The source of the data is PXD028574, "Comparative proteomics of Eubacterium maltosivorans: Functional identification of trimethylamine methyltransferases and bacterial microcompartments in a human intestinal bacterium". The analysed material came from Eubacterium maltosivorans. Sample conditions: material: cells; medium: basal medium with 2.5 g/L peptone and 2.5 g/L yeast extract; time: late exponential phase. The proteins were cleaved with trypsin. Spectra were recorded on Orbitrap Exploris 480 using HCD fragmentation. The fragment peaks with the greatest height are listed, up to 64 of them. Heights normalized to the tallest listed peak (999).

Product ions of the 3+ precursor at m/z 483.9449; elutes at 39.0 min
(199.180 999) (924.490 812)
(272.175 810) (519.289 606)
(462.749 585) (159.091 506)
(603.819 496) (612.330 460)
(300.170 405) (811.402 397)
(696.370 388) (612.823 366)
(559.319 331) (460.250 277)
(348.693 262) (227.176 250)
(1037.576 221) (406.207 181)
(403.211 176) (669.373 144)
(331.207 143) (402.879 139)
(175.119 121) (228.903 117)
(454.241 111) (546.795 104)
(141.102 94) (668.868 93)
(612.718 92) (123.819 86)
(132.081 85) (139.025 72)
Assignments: 159.091 Imm-W, 175.119 y1, 199.180 a2, 227.176 b2, 272.175 LW-CO internal, 300.170 LW internal, 331.207 y3, 348.693 y6^2+, 406.207 y7^2+, 454.241 y8-NH3^2+, 460.250 y4, 462.749 y8^2+, 519.289 y9^2+, 559.319 y5, 603.819 y10-NH3^2+, 612.330 y10^2+, 668.868 y11^2+, 669.373 y11^2+ isotope, 696.370 y6, 811.402 y7, 924.490 y8, 1037.576 y9
Top hit: LLWILDHVEGVR
Conf.: near certain, 99%
Measured neutral mass: 1448.813 Da